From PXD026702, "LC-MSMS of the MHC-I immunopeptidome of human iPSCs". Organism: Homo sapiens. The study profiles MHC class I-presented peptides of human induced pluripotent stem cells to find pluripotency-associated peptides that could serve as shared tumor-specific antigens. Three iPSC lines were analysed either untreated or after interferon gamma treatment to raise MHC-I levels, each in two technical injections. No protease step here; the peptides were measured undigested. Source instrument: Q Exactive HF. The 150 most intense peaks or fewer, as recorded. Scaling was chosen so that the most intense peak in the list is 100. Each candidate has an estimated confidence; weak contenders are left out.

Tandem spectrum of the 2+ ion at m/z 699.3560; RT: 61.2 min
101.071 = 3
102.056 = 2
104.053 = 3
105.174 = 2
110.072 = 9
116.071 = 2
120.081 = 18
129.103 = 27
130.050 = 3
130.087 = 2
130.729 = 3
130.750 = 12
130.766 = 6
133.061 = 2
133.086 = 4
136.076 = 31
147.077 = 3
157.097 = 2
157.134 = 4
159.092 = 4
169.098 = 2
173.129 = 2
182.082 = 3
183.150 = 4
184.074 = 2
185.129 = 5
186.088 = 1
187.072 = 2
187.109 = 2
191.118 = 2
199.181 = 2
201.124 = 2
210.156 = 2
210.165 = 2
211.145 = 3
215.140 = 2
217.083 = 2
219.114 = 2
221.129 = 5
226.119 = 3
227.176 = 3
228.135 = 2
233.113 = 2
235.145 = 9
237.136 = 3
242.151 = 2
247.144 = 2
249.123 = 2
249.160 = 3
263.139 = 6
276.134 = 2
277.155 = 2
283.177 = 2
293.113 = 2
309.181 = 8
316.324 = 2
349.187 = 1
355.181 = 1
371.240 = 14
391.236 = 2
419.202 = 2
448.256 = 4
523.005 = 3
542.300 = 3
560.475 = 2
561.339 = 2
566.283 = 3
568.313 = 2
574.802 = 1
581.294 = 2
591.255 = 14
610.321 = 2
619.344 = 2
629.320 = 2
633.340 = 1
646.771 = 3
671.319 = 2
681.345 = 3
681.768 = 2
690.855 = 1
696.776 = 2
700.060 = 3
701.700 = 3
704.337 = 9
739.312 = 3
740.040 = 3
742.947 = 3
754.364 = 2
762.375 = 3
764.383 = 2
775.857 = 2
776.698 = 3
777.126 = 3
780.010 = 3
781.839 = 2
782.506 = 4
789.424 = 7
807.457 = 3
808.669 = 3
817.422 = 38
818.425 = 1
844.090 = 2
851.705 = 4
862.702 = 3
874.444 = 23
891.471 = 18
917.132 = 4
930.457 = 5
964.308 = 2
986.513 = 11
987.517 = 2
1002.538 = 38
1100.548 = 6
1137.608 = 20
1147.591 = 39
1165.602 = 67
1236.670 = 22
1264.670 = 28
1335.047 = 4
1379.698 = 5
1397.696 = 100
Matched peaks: imm(F) (120.081) | imm(Y) (136.076) | y2 (233.113) | int GKY (349.187) | int KYV (391.236) | b3 (419.202) | int GKYV (448.256) | y5 (581.294) | b5 (591.255) | b6 (704.337) | a7 (789.424) | y7 (807.457) | b7 (817.422) | b7 iso1 (818.425) | b8 (874.444) | b9 (1002.538) | a10 (1137.608) | b10-H2O (1147.591) | b10 (1165.602) | a11 (1236.670) | b11 (1264.670)
Leading candidate: FRDGDILGKYVD
Estimated confidence: 99%
Competing matches: none close
Mods: none | Bonds covered: 8 of 11